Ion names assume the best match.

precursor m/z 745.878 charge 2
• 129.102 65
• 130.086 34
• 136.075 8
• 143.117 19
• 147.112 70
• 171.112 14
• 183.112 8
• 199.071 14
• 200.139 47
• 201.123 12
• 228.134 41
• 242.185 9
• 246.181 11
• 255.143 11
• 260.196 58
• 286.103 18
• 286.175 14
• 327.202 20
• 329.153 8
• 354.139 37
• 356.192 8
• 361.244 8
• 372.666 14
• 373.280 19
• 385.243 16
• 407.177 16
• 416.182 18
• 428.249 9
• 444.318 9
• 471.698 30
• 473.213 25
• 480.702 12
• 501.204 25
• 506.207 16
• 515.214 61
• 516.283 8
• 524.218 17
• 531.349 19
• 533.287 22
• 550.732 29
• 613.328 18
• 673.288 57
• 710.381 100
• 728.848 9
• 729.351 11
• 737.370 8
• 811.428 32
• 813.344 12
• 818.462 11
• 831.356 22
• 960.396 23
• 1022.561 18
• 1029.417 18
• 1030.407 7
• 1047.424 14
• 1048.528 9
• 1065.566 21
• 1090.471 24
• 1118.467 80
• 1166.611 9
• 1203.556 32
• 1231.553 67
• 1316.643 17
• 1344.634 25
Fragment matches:
1118.467	b(11)
147.112	y(1)
1231.553	b(12)
129.102	y(1)-H2O
515.214	b(10)-H2O²⁺
260.196	y(2)
673.288	b(6)
130.086	y(1)-NH3
1203.556	a(12)
471.698	b(9)-H2O²⁺
550.732	b(11)-H2O²⁺
1344.634	b(13)
1090.471	a(11)
960.396	b(9)
831.356	b(8)
531.349	y(5)
373.280	y(3)
416.182	b(8)²⁺
1029.417	b(10)-H2O
1316.643	a(13)
524.218	b(10)²⁺
385.243	int(SALL)
407.177	b(8)-H2O²⁺
1047.424	b(10)
372.666	b(7)²⁺
480.702	b(9)²⁺
813.344	b(8)-H2O
818.462	y(8)
242.185	y(2)-H2O
444.318	y(4)
329.153	b(2)
1030.407	b(10)-NH3
Proposed peptide: RD[Carbamidomethyl]TAGDASESALLK (30%); alternatively [Carbamidomethyl]-RDTAGDASESALLK (25%)
Observed mass: 1489.741 Da

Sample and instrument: The sample was prepared from Mus musculus. Recorded for this sample: genotype: wild type. Proteolytic enzyme: trypsin. Instrument = Q Exactive Plus; fragmentation = HCD.